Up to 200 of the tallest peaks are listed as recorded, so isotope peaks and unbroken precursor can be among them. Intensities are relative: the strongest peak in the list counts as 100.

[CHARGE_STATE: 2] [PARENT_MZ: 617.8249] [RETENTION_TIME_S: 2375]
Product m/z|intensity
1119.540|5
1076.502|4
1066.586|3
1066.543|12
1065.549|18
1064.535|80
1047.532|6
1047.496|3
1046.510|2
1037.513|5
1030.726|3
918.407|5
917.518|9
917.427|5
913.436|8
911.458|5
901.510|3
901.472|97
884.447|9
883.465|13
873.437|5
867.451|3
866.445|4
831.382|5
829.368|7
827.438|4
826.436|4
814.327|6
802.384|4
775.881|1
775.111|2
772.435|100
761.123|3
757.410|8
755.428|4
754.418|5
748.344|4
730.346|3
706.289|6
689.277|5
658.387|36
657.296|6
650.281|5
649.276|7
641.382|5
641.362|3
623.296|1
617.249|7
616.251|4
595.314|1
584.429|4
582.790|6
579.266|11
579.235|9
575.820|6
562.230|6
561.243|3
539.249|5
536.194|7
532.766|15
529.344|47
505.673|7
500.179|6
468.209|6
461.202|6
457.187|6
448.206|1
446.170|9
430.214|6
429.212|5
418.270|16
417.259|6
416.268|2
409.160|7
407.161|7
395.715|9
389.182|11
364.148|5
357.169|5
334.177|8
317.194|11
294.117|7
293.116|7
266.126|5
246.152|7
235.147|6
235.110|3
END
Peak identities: y_2 (246.152) | y_3 (317.194) | b_3 (334.177) | y_4 (416.268) | y_5 (529.344) | y_9²⁺ (532.766) | int(YENE) (536.194) | y_6-NH3 (641.362) | y_6 (658.387) | b_6-NH3 (689.277) | b_6 (706.289) | y_7-H2O (754.418) | y_7-H2O iso1 (755.428) | y_7 (772.435) | y_8-H2O (883.465) | y_8-NH3 (884.447) | y_8 (901.472) | y_9-H2O (1046.510) | y_9-NH3 (1047.496) | y_9 (1064.535)
Shortlist:
#1 AVYENELVAAR [very high]
PTMs: none
Monoisotopic mass: 1233.6354 Da
Mass error: -0.1 ppm
Intensity explained: 54%
Bond coverage: 8 of 10
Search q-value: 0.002
Observed mass: 1233.635 Da
Residues the ladder does not order: A1-V2, A10-R11

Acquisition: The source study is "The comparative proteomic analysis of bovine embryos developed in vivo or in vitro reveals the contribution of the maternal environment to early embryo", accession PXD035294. Sample organism: Bos taurus. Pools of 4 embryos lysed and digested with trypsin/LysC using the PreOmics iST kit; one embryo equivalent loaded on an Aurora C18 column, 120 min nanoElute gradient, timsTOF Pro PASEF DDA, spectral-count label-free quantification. Experimental condition: material: pool of 4 embryos; time: blastocyst. The digesting enzyme was trypsin. The experiment used timsTOF as its mass spectrometer.